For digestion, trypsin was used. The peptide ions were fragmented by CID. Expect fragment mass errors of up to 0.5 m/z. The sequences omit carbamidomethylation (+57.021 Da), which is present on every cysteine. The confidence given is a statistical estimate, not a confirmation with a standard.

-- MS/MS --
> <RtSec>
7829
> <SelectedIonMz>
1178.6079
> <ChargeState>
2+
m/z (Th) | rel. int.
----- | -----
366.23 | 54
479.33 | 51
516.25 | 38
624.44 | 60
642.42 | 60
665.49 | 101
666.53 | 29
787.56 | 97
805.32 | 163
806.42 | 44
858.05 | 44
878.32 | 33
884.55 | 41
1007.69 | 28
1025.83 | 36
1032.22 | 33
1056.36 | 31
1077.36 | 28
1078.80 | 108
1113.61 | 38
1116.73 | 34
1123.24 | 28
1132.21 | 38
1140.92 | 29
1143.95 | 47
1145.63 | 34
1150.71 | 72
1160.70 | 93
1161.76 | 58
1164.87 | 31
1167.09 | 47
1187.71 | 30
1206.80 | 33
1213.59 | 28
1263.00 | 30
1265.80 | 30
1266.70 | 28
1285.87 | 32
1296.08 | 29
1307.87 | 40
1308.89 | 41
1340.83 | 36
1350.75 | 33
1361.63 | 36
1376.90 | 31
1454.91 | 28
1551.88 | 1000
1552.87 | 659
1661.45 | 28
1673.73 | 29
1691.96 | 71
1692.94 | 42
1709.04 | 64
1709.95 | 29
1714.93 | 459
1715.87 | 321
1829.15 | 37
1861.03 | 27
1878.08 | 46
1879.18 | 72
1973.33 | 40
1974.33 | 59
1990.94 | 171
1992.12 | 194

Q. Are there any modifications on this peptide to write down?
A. Yes; a heavy SILAC label on K21.

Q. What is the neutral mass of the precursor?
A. The value is 2355.201 Da, the product of (m/z − 1.00728) and 2.

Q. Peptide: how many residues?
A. 21 amino acid residues.

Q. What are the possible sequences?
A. VAAADTIYPFTQAENVWLPNK[Label:13C(6)15N(2)]
How sure: 0.99
Other candidates: none found

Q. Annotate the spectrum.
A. [(366.23, "y3"), (479.33, "y4"), (624.44, "b7-H2O"), (642.42, "b7"), (665.49, "y5"), (666.53, "y5 isotope"), (787.56, "b8-H2O"), (805.32, "b8"), (806.42, "b8 isotope"), (858.05, "y14^2"), (884.55, "b9-H2O"), (1007.69, "y8"), (1078.80, "y9"), (1150.71, "b11"), (1206.80, "y10"), (1307.87, "y11"), (1454.91, "y12"), (1551.88, "y13"), (1552.87, "y13 isotope"), (1691.96, "b16"), (1692.94, "b16 isotope"), (1714.93, "y14"), (1715.87, "y14 isotope"), (1861.03, "b17-NH3"), (1878.08, "b17"), (1990.94, "b18"), (1992.12, "b18 isotope")]

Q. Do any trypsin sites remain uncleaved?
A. The peptide contains none.

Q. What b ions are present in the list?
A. b7, b8, b11, b16, b17 and b18.

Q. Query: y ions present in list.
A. y3, y4, y5, y8, y9, y10, y11, y12, y13 and y14.